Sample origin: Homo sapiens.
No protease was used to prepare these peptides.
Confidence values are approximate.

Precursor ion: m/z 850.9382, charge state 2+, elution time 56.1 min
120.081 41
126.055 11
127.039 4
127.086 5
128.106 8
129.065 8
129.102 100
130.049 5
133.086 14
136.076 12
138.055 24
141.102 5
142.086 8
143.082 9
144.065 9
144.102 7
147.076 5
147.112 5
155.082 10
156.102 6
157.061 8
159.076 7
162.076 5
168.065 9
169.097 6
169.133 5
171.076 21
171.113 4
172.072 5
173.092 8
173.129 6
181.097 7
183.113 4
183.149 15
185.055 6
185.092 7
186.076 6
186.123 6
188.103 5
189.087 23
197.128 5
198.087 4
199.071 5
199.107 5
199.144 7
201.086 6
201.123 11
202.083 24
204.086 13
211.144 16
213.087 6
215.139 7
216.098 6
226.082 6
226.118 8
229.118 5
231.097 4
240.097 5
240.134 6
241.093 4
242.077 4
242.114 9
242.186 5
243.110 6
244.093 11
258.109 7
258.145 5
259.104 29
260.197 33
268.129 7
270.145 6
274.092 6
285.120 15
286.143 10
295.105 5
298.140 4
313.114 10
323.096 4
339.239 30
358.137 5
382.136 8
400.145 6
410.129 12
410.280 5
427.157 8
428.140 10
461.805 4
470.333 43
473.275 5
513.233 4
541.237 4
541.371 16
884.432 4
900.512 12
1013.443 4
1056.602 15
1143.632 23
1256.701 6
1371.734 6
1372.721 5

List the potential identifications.
SNGADLSGVTEEAPLKL
Probability: 99%
Alternative assignments: n/a

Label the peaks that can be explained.
185.055: b2-NH3
202.083: b2
240.134: internal LSG-H2O
241.093: b3-H2O
242.077: b3-NH3
242.186: y2-H2O
243.110: internal NGA
244.093: internal GAD
258.145: internal LSG
259.104: b3
260.197: y2
298.140: internal EAP
313.114: b4-NH3
339.239: internal PLK
358.137: internal NGAD
410.280: internal APLK
427.157: b5-H2O
428.140: b5-NH3
470.333: y4
541.371: y5
900.512: y8
1013.443: b11-H2O
1056.602: y10
1143.632: y11
1256.701: y12
1371.734: y13

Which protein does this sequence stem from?
Alpha-1-antitrypsin (SERPINA1, P01009), residues 337 to 353.